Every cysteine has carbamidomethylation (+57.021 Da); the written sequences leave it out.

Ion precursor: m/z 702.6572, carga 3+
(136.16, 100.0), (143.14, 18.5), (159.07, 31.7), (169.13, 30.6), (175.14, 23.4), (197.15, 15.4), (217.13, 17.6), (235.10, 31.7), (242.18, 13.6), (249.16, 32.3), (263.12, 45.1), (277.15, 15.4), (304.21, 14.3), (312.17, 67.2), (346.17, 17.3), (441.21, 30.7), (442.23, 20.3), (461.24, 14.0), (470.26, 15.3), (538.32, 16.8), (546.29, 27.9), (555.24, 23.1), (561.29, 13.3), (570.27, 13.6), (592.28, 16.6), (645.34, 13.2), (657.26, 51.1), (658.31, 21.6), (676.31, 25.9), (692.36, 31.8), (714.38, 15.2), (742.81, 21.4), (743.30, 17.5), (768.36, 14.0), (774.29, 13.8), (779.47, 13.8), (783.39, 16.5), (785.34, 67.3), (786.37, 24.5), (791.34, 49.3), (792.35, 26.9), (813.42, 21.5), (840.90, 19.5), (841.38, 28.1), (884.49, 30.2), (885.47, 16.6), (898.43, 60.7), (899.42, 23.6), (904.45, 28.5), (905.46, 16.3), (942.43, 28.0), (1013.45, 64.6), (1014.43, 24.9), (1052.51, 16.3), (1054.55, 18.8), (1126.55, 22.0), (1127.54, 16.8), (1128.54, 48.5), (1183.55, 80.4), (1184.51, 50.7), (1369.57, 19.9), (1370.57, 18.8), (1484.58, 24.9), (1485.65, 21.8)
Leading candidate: FDYPVDWGLDLQSEHER
Posterior probability: 0.99
Modified residues: none
Theoretical neutral mass: 2104.9490 Da
Matched intensity: 57%
Precursor neutral mass: 2104.950 Da
Stretches of unproven order: F1-D2, P4-V5
Assigned peaks:
y1	175.14
y2	304.21
y3	441.21
y4	570.27
y5	657.26
y6	785.34
y7	898.43
y8	1013.45
y9	1126.55
y10	1183.55
y10++	592.28
y11	1369.57
y12	1484.58
y12++	742.81
y14++	841.38
y14+++	561.29
b2	263.12
y11-H2O++	676.31
y13-H2O++	783.39
b9-H2O++	538.32
a2	235.10
imm(Y)	136.16
imm(W)	159.07
y5 iso1	658.31
y6 iso1	786.37
y7 iso1	899.42
y8 iso1	1014.43
y9 iso1	1127.54
y10 iso1	1184.51
y11 iso1	1370.57
y12 iso1	1485.65

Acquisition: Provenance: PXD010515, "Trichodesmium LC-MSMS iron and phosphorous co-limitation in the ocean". Sample species: Trichodesmium erythraeum IMS101. Sample details: strain: IMS101. The protein sample was treated with trypsin for digestion. Data were collected on Orbitrap Fusion. MS2 resolution: low (0.5 m/z tolerance).